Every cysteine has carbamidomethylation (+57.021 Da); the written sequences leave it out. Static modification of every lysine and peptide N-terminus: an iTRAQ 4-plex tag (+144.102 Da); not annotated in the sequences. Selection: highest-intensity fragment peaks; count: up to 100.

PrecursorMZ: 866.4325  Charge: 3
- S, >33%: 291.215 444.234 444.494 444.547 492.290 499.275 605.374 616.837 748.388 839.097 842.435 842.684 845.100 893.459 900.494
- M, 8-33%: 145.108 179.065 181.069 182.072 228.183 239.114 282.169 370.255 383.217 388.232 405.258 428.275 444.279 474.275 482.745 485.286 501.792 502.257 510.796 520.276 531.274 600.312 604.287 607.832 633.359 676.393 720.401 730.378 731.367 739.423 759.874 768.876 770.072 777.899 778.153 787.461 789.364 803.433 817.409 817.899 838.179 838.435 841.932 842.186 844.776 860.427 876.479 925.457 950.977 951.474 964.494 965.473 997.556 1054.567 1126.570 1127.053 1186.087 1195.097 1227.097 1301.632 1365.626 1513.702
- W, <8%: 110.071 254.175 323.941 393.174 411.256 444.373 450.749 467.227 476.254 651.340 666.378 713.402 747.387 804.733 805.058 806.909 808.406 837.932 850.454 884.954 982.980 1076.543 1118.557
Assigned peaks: y4 = 605.37; prec-CH4SO³⁺ = 845.10; y3 = 492.29; b5 = 748.39; b8²⁺ = 616.84; y8-CH4SO²⁺ = 499.28; y14-CH4SO²⁺ = 893.46; y1 = 291.22; y7-CH4SO = 900.49; cleaved tag = 145.11; b3 = 520.28; b6²⁺ = 510.80; y2 = 405.26; y8²⁺ = 531.27; y11-CH4SO = 1301.63; b1 = 282.17; b11²⁺ = 768.88; b8-H2O²⁺ = 607.83; b4 = 633.36; b5-H2O = 730.38; prec-H2O³⁺ = 860.43; y5 = 720.40; b2 = 383.22; y14²⁺ = 925.46; b10-H2O²⁺ = 731.37; internal-DKP = 485.29; b11-H2O²⁺ = 759.87; y7 = 964.49; y2-NH3 = 388.23; y13-CH4SO = 1513.70; y3-H2O = 474.28; y9-CH4SO = 1054.57; b6-H2O²⁺ = 501.79; y7²⁺ = 482.75; b12²⁺ = 817.41; y13²⁺ = 789.36; internal-DKPD = 600.31; y11 = 1365.63; internal-THID = 467.23; y7-CH4SO²⁺ = 450.75; b12-H2O²⁺ = 808.41; a1 = 254.18; y9 = 1118.56; y15²⁺ = 982.98; imm H = 110.07
Best match: HTHIDKPDCSGPPM[+15.9949]DISNK [99%]
Intensity explained: 53% | Backbone bonds with an ion: 15 of 18 | Taxon: Homo sapiens | Observed mass: 2596.276 Da

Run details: organism=Homo sapiens. Digest: trypsin. The mass spectrometer was LTQ Orbitrap Velos.